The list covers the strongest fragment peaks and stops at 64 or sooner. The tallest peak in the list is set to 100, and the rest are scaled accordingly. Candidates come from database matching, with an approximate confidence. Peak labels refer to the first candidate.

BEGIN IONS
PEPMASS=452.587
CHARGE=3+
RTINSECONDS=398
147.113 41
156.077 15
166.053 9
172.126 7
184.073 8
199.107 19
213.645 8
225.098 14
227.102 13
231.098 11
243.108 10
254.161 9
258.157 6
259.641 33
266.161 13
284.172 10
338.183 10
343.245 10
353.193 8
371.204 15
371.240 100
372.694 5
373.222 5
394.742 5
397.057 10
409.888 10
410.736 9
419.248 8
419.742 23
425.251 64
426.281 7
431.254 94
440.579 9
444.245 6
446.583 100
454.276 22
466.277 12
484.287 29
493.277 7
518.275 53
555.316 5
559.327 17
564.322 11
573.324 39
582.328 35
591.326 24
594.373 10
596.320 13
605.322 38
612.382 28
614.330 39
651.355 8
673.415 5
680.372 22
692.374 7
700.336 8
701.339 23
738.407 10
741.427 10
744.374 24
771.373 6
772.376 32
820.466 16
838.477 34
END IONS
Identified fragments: 147.113 = y1+, 284.172 = y2+, 371.204 = y3+, 484.287 = y4+, 612.382 = y5+, 741.427 = y6+, 838.477 = y7+, 419.742 = y7++, 258.157 = b2+, 371.240 = b3+, 518.275 = b4+, 259.641 = b4++, 744.374 = b6+, 493.277 = b8++, 605.322 = b10++, 266.161 = y2-H2O+, 353.193 = y3-H2O+, 466.277 = y4-H2O+, 594.373 = y5-H2O+, 820.466 = y7-H2O+, 410.736 = y7-H2O++, 591.326 = y10-H2O++, 454.276 = b4-CH4SO+, 680.372 = b6-CH4SO+, 596.320 = b10-H2O++, 343.245 = a3+, 431.254 = parent-CH4SO+++, 446.583 = parent-H2O+++, 199.107 = int(PE-CO), 225.098 = int(SH), 227.102 = int(PE), 338.183 = int(LSH), 555.316 = int(PEKLS), 692.374 = int(PEKLSH)
Ranked matches:
- RTLM[Oxidation]PEKLSHK	very high, 99%
PTMs: oxidation on M4 | Chemical formula: C58H102N18O17S | Cleavages seen: 9 of 10 | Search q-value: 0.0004 | Protein match: Small ribosomal subunit protein uS7m (MRPS7, Q9Y2R9) | Species: Homo sapiens | Measured neutral mass: 1354.739 Da | Residues whose order the peaks leave open: R1-T2

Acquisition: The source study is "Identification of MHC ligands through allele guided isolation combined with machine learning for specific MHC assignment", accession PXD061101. The sample under study is from Homo sapiens. Sample conditions: strain: LP-1; material: cell line MHC class I immunopeptides; extract: 50% acetonitrile C18 elution. Enzyme: none (no digestion step). Fragment spectra were generated by HCD and measured on Q Exactive.